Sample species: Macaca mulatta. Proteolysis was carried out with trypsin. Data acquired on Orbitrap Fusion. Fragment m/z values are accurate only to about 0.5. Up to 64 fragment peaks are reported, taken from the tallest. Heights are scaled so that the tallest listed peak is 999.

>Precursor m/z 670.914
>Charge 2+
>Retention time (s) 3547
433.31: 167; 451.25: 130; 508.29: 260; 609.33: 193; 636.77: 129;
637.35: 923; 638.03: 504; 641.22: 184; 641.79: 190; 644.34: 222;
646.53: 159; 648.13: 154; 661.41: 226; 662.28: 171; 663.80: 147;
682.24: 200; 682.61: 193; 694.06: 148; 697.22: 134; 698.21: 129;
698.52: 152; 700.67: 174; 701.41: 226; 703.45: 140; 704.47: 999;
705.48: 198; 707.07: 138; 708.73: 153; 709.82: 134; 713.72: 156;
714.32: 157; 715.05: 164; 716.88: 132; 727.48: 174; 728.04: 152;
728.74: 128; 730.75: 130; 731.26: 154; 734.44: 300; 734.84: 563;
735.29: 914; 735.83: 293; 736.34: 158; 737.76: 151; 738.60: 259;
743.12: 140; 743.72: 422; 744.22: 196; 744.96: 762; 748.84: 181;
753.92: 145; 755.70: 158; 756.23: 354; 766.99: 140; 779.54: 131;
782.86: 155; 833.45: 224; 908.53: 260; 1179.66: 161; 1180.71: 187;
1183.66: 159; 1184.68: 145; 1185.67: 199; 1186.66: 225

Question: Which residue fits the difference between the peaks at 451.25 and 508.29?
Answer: The spacing comes out at 57.04. That corresponds to glycine (G), residue mass 57.02.

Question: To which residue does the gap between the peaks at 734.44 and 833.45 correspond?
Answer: Peak-to-peak difference 99.01; matches valine (V), residue mass 99.07.

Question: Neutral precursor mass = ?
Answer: From (m/z − 1.00728) × 2 we get 1339.813 Da.

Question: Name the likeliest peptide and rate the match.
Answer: (tmtpro)-QGFPVGK(tmtpro) (prob. 95%)

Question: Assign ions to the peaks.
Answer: {"y1": 451.25, "y2": 508.29, "y4": 704.47, "y6": 908.53, "b1": 433.31, "b3": 637.35, "b4": 734.44, "b5": 833.45, "a3": 609.33, "y4 isotope": 705.48}